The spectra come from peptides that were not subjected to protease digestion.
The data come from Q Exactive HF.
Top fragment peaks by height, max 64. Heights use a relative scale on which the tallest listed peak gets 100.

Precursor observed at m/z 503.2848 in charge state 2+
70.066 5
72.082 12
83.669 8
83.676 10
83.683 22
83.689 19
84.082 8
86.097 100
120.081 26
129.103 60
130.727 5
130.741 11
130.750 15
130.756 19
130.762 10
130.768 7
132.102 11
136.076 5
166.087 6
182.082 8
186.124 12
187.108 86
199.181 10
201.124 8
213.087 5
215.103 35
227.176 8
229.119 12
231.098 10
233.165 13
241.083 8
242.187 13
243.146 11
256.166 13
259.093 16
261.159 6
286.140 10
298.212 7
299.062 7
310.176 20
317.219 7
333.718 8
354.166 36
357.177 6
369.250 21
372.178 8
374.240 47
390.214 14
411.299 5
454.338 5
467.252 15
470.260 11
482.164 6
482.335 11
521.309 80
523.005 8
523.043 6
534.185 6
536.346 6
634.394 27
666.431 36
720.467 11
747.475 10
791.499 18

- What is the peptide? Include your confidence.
  EELLFGGKL (confidence 99%)

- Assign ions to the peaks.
  * 86.097 = immonium L/I
* 521.309 = y5
* 374.240 = y4
* 354.166 = b3-H2O
* 634.394 = y6
* 120.081 = immonium F
* 259.093 = b2
* 467.252 = b4-H2O
* 390.214 = internal FGGK
* 242.187 = y2-H2O
* 132.102 = y1
* 243.146 = internal GGK
* 747.475 = y7
* 231.098 = a2
* 84.082 = immonium K-NH3
* 372.178 = b3
* 241.083 = b2-H2O
* 317.219 = y3
* 261.159 = y5^2

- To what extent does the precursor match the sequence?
  Against the calculated m/z of 503.2844, the error is +0.8 ppm.